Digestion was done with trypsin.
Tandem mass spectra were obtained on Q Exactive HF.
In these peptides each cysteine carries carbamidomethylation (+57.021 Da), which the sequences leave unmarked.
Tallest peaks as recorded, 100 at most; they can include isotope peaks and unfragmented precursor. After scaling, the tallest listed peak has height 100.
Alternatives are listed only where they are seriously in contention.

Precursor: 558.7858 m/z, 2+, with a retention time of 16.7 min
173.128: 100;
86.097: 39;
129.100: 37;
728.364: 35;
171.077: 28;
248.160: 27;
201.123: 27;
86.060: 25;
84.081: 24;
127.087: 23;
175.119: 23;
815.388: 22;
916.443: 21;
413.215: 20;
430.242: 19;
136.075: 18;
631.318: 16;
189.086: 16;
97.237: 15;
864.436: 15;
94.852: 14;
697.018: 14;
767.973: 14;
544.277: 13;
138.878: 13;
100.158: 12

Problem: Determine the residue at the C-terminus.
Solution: Arginine (R).

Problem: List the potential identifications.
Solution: SLTSPSNPGTR
Reliability: 99%

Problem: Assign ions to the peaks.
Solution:
86.097	immonium L/I
171.077	internal TS-H2O
173.128	a2
175.119	y1
189.086	internal TS
201.123	b2
413.215	y4-NH3
430.242	y4
544.277	y5
631.318	y6
728.364	y7
815.388	y8
916.443	y9

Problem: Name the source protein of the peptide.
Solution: Adipocyte enhancer-binding protein 1 (Aebp1, A2RUV9, Rattus norvegicus), residues 179 to 189.

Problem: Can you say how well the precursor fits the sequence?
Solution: The theoretical value, m/z 558.7858, yields a relative error of 0.0 ppm.

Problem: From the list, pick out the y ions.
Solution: y1, y4, y5, y6, y7, y8 and y9.

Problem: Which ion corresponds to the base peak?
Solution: The ion observed at m/z 173.128 is a2. It represents the first 2 residues (SL), charge 1+, minus CO.